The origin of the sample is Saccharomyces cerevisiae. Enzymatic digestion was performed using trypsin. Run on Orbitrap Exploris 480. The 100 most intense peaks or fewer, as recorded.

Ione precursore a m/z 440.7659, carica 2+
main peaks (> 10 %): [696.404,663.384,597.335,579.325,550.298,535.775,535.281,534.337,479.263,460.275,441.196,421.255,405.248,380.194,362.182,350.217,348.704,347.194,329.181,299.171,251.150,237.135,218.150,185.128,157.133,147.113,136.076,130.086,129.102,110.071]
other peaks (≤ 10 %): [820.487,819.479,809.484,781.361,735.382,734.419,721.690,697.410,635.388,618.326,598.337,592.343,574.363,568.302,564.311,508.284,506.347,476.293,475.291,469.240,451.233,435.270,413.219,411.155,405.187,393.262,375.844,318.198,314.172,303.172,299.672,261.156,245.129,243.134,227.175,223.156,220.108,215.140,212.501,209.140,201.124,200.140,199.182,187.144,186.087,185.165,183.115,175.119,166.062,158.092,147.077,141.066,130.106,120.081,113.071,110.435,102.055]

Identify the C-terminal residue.
K, lysine.

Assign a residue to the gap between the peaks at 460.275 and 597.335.
A residue mass of 137.059, that of histidine (H), matches the observed gap of 137.060.

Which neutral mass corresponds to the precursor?
That works out to 879.517 Da: (m/z − 1.00728) × 2.

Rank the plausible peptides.
1. ALVHLEAK (firm, 99%)

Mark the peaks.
{"102.055": "imm(E)", "110.071": "imm(H)", "129.102": "y1-H2O", "130.086": "y1-NH3", "130.106": "y1-H2O isotope", "147.113": "y1", "157.133": "a2", "185.128": "b2", "200.140": "y2-H2O", "201.124": "y2-NH3", "209.140": "VH-CO internal", "215.140": "LE-CO internal", "218.150": "y2", "223.156": "HL-CO internal", "237.135": "VH internal", "243.134": "LE internal", "251.150": "HL internal", "299.171": "y5^2+", "299.672": "y5^2+ isotope", "314.172": "LEA internal", "329.181": "y3-H2O", "347.194": "y3", "348.704": "y6^2+", "350.217": "LVH internal", "362.182": "HLE-H2O internal", "380.194": "HLE internal", "393.262": "a4", "405.248": "y7^2+", "421.255": "b4", "451.233": "HLEA internal", "460.275": "y4", "479.263": "VHLE internal", "506.347": "a5", "534.337": "b5", "579.325": "y5-H2O", "597.335": "y5", "598.337": "y5 isotope", "635.388": "a6", "663.384": "b6", "696.404": "y6", "697.410": "y6 isotope", "734.419": "b7", "809.484": "y7"}